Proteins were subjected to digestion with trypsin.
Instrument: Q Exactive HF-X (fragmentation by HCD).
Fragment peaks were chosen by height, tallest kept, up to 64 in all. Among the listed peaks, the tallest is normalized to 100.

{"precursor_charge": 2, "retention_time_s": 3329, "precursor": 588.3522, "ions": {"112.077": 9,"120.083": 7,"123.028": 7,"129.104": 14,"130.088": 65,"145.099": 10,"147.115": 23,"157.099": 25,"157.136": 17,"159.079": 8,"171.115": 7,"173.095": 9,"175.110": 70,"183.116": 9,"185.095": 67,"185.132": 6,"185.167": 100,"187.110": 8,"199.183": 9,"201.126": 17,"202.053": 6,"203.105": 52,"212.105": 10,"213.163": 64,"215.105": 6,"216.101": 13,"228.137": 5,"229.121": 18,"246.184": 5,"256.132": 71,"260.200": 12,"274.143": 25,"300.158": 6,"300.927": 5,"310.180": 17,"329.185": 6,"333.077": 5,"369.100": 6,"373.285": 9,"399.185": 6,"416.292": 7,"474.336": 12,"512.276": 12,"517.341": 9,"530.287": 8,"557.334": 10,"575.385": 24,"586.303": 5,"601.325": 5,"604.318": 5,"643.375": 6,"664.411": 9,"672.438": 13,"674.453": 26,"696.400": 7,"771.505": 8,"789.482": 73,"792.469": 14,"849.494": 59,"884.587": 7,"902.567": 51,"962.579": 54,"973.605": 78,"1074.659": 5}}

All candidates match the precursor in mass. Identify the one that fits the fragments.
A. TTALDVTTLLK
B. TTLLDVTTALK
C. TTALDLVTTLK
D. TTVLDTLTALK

A fits best. b and y ions matched: 13 for A, 6 for B, 9 for C and 6 for D.

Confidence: 90%
What each peak is:
129.104,y1-H2O+
130.088,y1-NH3+
145.099,internal TA-CO
147.115,y1+
157.136,internal AL-CO
173.095,internal TA
175.110,a2+
183.116,internal VT-H2O
185.095,b2-H2O+
185.132,internal AL
187.110,internal DV-CO
201.126,internal VT
203.105,b2+
215.105,internal DV
229.121,internal LD
256.132,b3-H2O+
260.200,y2+
274.143,b3+
300.158,internal ALD
373.285,y3+
474.336,y4+
575.385,y5+
601.325,b6+
674.453,y6+
789.482,y7+
902.567,y8+
973.605,y9+
1074.659,y10+